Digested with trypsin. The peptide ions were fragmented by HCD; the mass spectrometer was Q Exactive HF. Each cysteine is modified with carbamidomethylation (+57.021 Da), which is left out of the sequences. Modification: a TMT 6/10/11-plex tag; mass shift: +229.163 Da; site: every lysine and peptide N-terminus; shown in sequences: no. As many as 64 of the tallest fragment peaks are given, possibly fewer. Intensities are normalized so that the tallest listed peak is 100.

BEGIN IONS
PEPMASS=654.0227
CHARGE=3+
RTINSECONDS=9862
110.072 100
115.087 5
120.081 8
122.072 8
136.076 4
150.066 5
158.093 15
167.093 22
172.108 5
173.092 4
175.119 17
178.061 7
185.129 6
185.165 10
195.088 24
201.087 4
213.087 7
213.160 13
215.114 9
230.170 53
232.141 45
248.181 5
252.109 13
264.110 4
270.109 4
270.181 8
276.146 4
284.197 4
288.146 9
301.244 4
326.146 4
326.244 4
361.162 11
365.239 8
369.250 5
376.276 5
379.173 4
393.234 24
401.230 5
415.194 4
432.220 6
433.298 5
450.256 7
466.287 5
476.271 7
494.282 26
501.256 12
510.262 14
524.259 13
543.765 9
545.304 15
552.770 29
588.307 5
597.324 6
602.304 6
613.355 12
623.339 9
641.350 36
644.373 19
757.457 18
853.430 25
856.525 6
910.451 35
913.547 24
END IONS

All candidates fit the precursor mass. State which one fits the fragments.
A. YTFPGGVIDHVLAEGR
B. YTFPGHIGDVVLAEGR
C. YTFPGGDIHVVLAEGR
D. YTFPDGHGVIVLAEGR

Option D: YTFPDGHGVIVLAEGR. Matches (b and y ions) = 8 for A, 8 for B, 8 for C and 16 for D.

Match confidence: very high, 99%
Peaks accounted for:
- 110.07: imm. H
- 120.08: imm. F
- 136.08: imm. Y
- 158.09: y1-NH3
- 167.09: int. GH-CO
- 173.09: int. AE-CO
- 175.12: y1
- 185.13: int. LA
- 185.17: int. VI-CO
- 195.09: int. GH
- 201.09: int. AE
- 213.09: int. PD
- 213.16: int. VI
- 215.11: y2-NH3
- 230.17: whole tag
- 232.14: y2
- 252.11: int. GHG
- 270.11: int. PDG
- 270.18: int. GVI
- 284.20: int. VLA
- 326.24: int. IVL
- 365.24: a1
- 369.25: int. GVIV
- 393.23: b1
- 415.19: y4-NH3
- 432.22: y4
- 466.29: a2
- 476.27: b2-H2O
- 494.28: b2
- 524.26: b7++
- 543.77: b8-H2O++
- 545.30: y5
- 552.77: b8++
- 602.30: b9++
- 613.36: a3
- 623.34: b3-H2O
- 641.35: b3
- 644.37: y6
- 757.46: y7
- 853.43: b5
- 856.53: y8
- 910.45: b6
- 913.55: y9